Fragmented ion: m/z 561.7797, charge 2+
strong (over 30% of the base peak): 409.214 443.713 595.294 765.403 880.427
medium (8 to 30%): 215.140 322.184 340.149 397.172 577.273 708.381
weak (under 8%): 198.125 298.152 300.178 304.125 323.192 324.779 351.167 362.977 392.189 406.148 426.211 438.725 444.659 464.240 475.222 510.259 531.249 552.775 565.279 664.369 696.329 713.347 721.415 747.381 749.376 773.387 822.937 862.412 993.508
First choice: ELDGLWSFR (firm, 99%)
Modified residues: none
Calculated monoisotopic mass: 1121.5506 Da
Matched intensity: 77%
Bond coverage: 7 of 8
Protein: Beta-glucuronidase (GUSB, A3KMY8)
Species: Bos taurus
Peaks accounted for:
322.184 → y2 +FR
409.214 → y3 +S
595.294 → y4 +W
298.152 → y4(2+)
708.381 → y5 +L
765.403 → y6 +G
880.427 → y7 +D
993.508 → y8 +L
392.189 → y3-NH3
747.381 → y6-H2O
862.412 → y7-H2O
340.149 → b3-H2O
397.172 → b4-H2O
510.259 → b5-H2O
696.329 → b6-H2O
215.140 → a2
552.775 → precursor-H2O(2+)

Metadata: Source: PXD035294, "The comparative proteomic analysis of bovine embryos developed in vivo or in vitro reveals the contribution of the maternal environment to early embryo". Organism(s): Bos taurus. The study compares the proteome of bovine embryos developed in vivo (recovered from superovulated, inseminated donors) with embryos produced in vitro, to assess the maternal contribution to early development. Pools of 4 grade-1 embryos at five stages (4-6 cell, 8-12 cell, morula, compact morula, blastocyst) were analysed by label-free quantitative nanoLC-MS/MS, with 3-4 pools per origin and stage. Proteolysis was carried out with trypsin. MS instrument: timsTOF.